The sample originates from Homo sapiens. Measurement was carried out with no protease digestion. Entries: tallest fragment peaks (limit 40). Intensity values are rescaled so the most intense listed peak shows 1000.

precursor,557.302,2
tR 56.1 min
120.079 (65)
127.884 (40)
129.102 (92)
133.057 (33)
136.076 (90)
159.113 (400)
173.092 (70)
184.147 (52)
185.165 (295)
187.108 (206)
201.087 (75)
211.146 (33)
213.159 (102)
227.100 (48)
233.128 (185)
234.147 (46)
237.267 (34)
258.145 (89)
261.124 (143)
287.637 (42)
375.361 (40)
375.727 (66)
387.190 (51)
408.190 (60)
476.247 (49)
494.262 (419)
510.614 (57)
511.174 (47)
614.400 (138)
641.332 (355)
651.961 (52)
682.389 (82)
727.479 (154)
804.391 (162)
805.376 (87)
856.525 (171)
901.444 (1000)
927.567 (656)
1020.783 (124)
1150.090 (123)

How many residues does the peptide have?
It has 9 residues.

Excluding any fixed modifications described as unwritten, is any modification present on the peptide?
Negative.

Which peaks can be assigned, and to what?
y2 +SK at 234.147; y4 +PY at 494.262; y5 +F at 641.332; y6 +Y at 804.391; y7 +P at 901.444; b2 +VI at 213.159; y1-H2O at 129.102; y4-H2O at 476.247; a2 at 185.165; internal IP at 211.146; internal PY-CO at 233.128; internal PY at 261.124; internal PYF at 408.190; Imm-F at 120.079; Imm-Y at 136.076

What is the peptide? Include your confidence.
VIPYFPYSK
Conf.: 0.99

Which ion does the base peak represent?
For m/z 901.444, the assignment is y7: the last 7 residues (PYFPYSK), charge 1+.